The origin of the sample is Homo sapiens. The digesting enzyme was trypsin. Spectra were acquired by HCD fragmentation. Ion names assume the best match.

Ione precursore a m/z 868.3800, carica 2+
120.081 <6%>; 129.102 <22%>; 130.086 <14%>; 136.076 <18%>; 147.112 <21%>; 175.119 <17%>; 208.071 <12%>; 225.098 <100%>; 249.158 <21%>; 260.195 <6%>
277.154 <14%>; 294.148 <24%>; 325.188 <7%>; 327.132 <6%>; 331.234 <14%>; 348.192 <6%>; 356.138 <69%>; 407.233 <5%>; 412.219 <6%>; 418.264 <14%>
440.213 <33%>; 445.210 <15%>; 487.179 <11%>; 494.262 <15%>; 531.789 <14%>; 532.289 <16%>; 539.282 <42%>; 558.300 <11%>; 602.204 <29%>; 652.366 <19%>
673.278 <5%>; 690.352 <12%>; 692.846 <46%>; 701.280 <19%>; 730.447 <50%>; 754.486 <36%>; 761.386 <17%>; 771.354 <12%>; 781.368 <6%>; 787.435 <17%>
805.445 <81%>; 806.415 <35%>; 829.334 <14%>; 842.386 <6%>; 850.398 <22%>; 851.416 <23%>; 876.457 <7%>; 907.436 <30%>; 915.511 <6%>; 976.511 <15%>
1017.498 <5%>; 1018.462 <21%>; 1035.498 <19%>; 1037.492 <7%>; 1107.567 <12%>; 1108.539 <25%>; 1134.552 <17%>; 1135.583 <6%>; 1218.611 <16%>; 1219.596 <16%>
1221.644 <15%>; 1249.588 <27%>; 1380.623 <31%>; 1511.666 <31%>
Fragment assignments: 147.112 y1, 260.195 y2, 331.234 y3, 418.264 y4, 850.398 y8, 907.436 y9, 1035.498 y10, 1134.552 y11, 1249.588 y12, 1380.623 y13, 1511.666 y14, 225.098 b2, 356.138 b3, 487.179 b4, 602.204 b5, 701.280 b6, 829.334 b7, 129.102 y1-H2O, 130.086 y1-NH3, 445.210 y9-H2O^2, 1017.498 y10-H2O, 1018.462 y10-NH3, 673.278 a6
ID: SHMMDVQGSTQ(deam)DSAIK (confidence 99%)
Monoisotopic mass: 1734.7553 Da
Error: -5.7 ppm
Species: Homo sapiens
Stretches of unproven order: S1-H2, S9-D12